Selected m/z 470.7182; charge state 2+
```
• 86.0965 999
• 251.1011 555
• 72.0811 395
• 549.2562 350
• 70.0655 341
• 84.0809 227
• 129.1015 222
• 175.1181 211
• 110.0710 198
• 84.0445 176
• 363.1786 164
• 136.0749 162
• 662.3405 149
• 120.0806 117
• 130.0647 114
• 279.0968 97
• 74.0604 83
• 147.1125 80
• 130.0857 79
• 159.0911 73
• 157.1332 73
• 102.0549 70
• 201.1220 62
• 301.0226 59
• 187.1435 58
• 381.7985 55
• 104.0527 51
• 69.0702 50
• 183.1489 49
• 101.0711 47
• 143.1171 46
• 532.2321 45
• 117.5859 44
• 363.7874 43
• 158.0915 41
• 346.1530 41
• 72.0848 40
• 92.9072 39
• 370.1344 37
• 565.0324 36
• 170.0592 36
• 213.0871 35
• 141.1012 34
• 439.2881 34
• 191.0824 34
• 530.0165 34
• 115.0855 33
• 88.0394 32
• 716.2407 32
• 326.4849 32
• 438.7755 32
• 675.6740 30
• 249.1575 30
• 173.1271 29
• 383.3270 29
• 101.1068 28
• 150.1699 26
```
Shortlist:
1. DYIWGMR | 0.95
Theoretical neutral mass: 939.4273 Da
Order taken from the database: D1-Y2, G5-M6
Labelled peaks: 86.0965 immonium L/I | 251.1011 a2 | 549.2562 y4 | 175.1181 y1 | 363.1786 y3 | 136.0749 immonium Y | 662.3405 y5 | 279.0968 b2 | 159.0911 immonium W | 104.0527 immonium M | 532.2321 y4-NH3 | 158.0915 y1-NH3 | 346.1530 y3-NH3 | 88.0394 a1

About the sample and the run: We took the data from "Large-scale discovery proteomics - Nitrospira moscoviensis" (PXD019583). The sample was sourced from Nitrospira moscoviensis. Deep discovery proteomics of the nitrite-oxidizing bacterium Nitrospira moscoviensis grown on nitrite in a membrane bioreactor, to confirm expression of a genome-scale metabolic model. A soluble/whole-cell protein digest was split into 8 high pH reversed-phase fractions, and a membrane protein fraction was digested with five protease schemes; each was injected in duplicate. The sample: run type: fraction series; strain: M-1; genome: NZ_CP011801.1; material: cells; medium: NOB mineral salts medium with nitrite; setting: membrane bioreactor, steady state; extract: soluble protein fraction, high pH reversed-phase fractionated; fraction: high pH fraction 4. Proteins were proteolysed with trypsin. Instrument of acquisition: Q Exactive.